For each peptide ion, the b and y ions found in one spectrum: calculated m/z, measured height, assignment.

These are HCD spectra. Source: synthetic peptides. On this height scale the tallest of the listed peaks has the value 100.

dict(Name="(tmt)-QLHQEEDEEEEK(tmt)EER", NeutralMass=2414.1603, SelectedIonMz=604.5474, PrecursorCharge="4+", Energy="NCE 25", mass=np.array([175.119,304.162,304.690,368.719,395.735,433.240,460.256,471.313,497.761,524.777,555.275,589.299,603.273,608.372,619.796,648.959,653.820,661.662,684.317,704.676,711.333,747.690,748.839,775.855,840.376,904.405]), intensity=np.array([14,39,43,76,12,53,16,22,33,18,27,30,39,69,12,20,24,12,19,52,32,22,10,67,100,55]), assignment=["y1","y2","b3²⁺","b4²⁺","y4²⁺","b5²⁺","y5²⁺","b2","b6²⁺","y6²⁺","b7²⁺","y7²⁺","y12³⁺","b3","b8²⁺","y13³⁺","y8²⁺","b12³⁺","b9²⁺","b13³⁺","y9²⁺","b14³⁺","b10²⁺","y10²⁺","y11²⁺","y12²⁺"])

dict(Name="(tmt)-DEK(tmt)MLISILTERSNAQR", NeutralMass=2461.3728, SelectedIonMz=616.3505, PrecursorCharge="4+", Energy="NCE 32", mass=np.array([175.119,345.197,366.199,416.252,474.240,481.773,488.258,537.786,538.315,575.290,594.857,630.037,637.844,638.373,659.048,663.721,694.386,694.915,697.062,706.735,720.741,750.928,751.457,763.428,816.448,866.502]), intensity=np.array([65,26,43,13,13,30,9,4,61,22,43,22,30,100,4,30,30,57,26,39,17,9,39,83,4,9]), assignment=["y1","b1","y6²⁺","b3²⁺","b2","b4²⁺","y4","y9²⁺","b5²⁺","y5","b6²⁺","b12³⁺","y11²⁺","b7²⁺","b13³⁺","y15³⁺","y12²⁺","b8²⁺","b14³⁺","y16³⁺","b15³⁺","y13²⁺","b9²⁺","b16³⁺","y14²⁺","b11²⁺"])

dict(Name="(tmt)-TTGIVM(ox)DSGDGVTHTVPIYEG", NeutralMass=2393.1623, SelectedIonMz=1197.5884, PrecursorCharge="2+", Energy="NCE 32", mass=np.array([331.218,368.145,432.266,489.287,578.282,602.371,677.350,701.440,808.893,848.475,859.417,908.951,915.457,957.477,963.502,1014.019,1050.534,1095.551,1172.595,1222.582,1378.672,1431.675,1479.720]), intensity=np.array([9,21,13,11,82,27,16,25,46,8,100,61,10,18,27,20,8,9,8,25,19,8,19]), assignment=["b1","y3","b2","b3","y5","b4","y6","b5","b14²⁺","b6","b15²⁺","b16²⁺","y8","b17²⁺","b7","b18²⁺","b8","b19²⁺","y11","b10","b12","y14","b13"])

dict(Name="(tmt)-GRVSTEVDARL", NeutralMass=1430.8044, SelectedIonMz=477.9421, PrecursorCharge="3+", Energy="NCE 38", mass=np.array([132.102,222.150,288.203,315.200,359.240,365.724,430.245,474.267,479.780,537.293,572.812,573.336,702.378,803.426,859.484,890.458]), intensity=np.array([3,9,1,1,56,2,24,9,8,100,6,9,5,3,1,2]), assignment=["y1","b2²⁺","y2","b4²⁺","y3","b5²⁺","b6²⁺","y4","b7²⁺","b8²⁺","b9²⁺","y5","y6","y7","b6","y8"])

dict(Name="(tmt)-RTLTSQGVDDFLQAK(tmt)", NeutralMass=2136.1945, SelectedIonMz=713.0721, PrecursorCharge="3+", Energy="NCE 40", mass=np.array([244.163,351.229,376.276,386.271,394.745,447.313,458.774,487.285,536.819,575.371,594.333,600.403,651.846,688.456,701.451,725.380,781.922,788.483,835.524,845.952,916.541,950.551,973.563,1065.578,1072.631,1187.658,1221.668,1302.685,1449.754]), intensity=np.array([1,1,40,3,3,53,13,25,9,43,29,1,100,20,2,9,2,4,8,1,5,6,13,6,2,7,1,26,3]), assignment=["b2²⁺","b4²⁺","y1","b1","b5²⁺","y2","b6²⁺","b7²⁺","b8²⁺","y3","b9²⁺","b3","b10²⁺","y4","b4","b11²⁺","b12²⁺","b5","y5","b13²⁺","b6","y6","b7","y7","b8","b9","y9","b10","b11"])

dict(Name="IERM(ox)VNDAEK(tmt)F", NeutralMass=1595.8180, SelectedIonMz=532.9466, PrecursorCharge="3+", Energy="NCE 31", mass=np.array([166.086,243.134,273.639,323.173,380.195,399.235,437.708,473.227,523.344,546.270,645.339,652.387,677.853,716.377,723.424,742.374,759.382,838.451,874.409,945.446,952.494]), intensity=np.array([17,6,2,3,5,3,36,4,100,6,18,75,6,20,24,10,14,16,27,14,4]), assignment=["y1","b2","b4²⁺","b5²⁺","b6²⁺","b3","b7²⁺","b8²⁺","y2","b4","b5","y3","y9²⁺","b10²⁺","y4","y10²⁺","b6","y5","b7","b8","y6"])

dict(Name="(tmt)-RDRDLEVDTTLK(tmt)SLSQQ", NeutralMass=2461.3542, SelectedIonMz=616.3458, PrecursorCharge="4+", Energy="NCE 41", mass=np.array([147.076,275.135,329.203,362.167,386.271,386.717,410.221,501.298,507.780,557.314,614.828,634.367,663.377,665.352,701.072,715.875,730.083,772.426,885.510,903.488]), intensity=np.array([100,6,20,9,21,23,13,23,18,12,86,33,22,8,9,9,10,8,9,7]), assignment=["y1","y2","b3²⁺","y3","b1","b4²⁺","b8³⁺","b2","b6²⁺","b7²⁺","b8²⁺","b12³⁺","b13³⁺","b9²⁺","b14³⁺","b10²⁺","b15³⁺","b4","b5","y14²⁺"])

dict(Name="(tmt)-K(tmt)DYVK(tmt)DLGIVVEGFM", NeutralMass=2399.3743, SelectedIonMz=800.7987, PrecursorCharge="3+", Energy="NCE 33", mass=np.array([150.058,297.127,351.731,354.148,483.191,587.428,661.426,718.939,775.482,803.992,860.534,910.068,959.603,1024.124,1052.635]), intensity=np.array([25,26,22,5,5,3,6,38,13,36,73,100,39,31,62]), assignment=["y1","y2","b2²⁺","y3","y4","b1","b5²⁺","b6²⁺","b7²⁺","b8²⁺","b9²⁺","b10²⁺","b11²⁺","b12²⁺","b13²⁺"])

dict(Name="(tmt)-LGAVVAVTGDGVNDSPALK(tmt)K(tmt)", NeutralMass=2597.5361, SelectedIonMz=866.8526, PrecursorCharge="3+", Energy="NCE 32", mass=np.array([343.254,367.270,376.276,400.276,423.812,471.313,507.857,551.373,570.381,608.887,665.908,669.450,715.443,733.534,740.487,743.953,801.467,829.978,839.555,880.501,917.655,930.036,940.603,965.554,997.624,1014.708,1015.088,1064.623,1100.141,1101.740,1112.141,1112.651,1128.652,1169.673,1216.767,1268.741,1330.809,1497.811]), intensity=np.array([13,3,14,5,3,16,28,100,23,6,12,21,3,6,20,41,2,8,19,12,3,5,6,8,1,13,6,3,1,5,3,13,4,3,2,2,4,4]), assignment=["b1","y2²⁺","y1","b2","y3²⁺","b3","y5²⁺","y6²⁺","b4","y7²⁺","y8²⁺","b5","y9²⁺","y2","b6","y10²⁺","y11²⁺","y12²⁺","b7","y13²⁺","y4","y14²⁺","b8","y15²⁺","b9","y5","y16²⁺","y17²⁺","y18²⁺","y6","b19²⁺","b10","y19²⁺","b11","y7","b12","y8","b14"])